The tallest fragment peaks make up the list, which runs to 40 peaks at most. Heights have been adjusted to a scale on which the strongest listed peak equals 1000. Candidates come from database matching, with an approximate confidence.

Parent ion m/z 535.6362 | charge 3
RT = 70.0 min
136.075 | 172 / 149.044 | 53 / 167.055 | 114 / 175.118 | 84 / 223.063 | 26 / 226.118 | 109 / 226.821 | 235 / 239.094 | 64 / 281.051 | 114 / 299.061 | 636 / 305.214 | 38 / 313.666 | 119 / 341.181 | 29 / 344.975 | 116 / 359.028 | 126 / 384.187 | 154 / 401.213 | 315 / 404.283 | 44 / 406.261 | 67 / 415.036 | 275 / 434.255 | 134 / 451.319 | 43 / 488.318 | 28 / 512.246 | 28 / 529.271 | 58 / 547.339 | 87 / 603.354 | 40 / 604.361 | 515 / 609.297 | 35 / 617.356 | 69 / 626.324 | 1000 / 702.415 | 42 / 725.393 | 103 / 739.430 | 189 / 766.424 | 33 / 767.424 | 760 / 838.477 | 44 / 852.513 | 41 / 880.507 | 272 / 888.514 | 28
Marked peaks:
626.324 y5
767.424 b4
604.361 b3
401.213 y3
880.507 b5
739.430 a4
136.075 immonium Y
384.187 y3-NH3
434.255 b1
313.666 y5 2+
226.118 int PQ
725.393 y6
547.339 b2
175.118 y1
406.261 a1
529.271 y4
838.477 y7
852.513 a5
305.214 tag ion
609.297 y5-NH3
512.246 y4-NH3
Leading candidate: [TMTpro]-ELGYLVPQPER (0.99)
PTMs: a TMTpro tag on the N-terminus | Molecular formula: C67[13C]7H118N16[15N]2O21 | Calculated monoisotopic mass: 1603.8894 Da | Precursor mass error: -1.7 ppm | Matched intensity: 67% | Backbone bonds with an ion: 9 of 10 | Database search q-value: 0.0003 | Order not shown by the fragments: P9-E10

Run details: Protein digestion was performed with trypsin. Mass spectrometer used: Orbitrap Fusion Lumos.